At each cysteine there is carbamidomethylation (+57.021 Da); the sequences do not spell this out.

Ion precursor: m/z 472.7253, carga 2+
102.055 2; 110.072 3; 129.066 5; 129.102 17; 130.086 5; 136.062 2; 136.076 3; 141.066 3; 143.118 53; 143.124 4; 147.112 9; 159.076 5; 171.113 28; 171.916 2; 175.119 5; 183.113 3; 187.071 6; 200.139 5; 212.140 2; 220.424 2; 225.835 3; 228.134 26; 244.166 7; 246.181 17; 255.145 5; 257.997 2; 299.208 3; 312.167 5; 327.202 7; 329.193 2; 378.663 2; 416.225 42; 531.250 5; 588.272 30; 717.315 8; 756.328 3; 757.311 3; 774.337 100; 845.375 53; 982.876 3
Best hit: VAGEGDSGPR
Chance of being right: 99%
PTMs: none
Calculated mass: 943.4359 Da
Precursor neutral mass: 943.436 Da
Order not shown by the fragments: G8-P9
Peak identities: 175.119 y1, 329.193 y3, 416.225 y4, 531.250 y5, 588.272 y6, 717.315 y7, 774.337 y8, 845.375 y9, 171.113 b2, 228.134 b3, 255.145 y2-17, 312.167 y3-17, 756.328 y8-18, 757.311 y8-17, 378.663 y8-18^2, 143.118 a2, 200.139 a3, 129.066 internal AG, 159.076 internal GE-28, 187.071 internal GE, 102.055 immonium E

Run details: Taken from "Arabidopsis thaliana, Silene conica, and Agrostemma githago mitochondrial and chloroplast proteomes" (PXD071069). Digestion was done with trypsin. Instrument used: Q Exactive HF. Fragmentation used: HCD.